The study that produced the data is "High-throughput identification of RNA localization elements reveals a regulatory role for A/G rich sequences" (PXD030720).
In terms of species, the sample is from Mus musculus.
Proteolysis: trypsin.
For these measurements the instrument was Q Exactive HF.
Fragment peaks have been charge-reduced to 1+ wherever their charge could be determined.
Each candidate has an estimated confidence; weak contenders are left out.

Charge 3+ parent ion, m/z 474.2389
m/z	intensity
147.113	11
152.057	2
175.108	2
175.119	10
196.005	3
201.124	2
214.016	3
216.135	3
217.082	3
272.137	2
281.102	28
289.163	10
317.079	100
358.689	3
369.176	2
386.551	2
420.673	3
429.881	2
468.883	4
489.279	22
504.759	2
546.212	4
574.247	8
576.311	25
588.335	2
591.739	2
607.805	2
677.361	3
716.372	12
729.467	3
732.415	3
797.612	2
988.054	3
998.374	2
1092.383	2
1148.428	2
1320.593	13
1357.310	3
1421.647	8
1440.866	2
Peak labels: y1 = 175.119; y2 = 289.163; y4 = 489.279; y5 = 576.311; y6 = 677.361; b5 = 574.247; y2-NH3 = 272.137; y7-H2O = 716.372; y7-H2O 2+ = 358.689
Top candidate: NDKSEIGTSSLNR - 0.99
PTMs: none
Calculated monoisotopic mass: 1419.6954 Da
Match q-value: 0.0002
Measured neutral mass: 1419.695 Da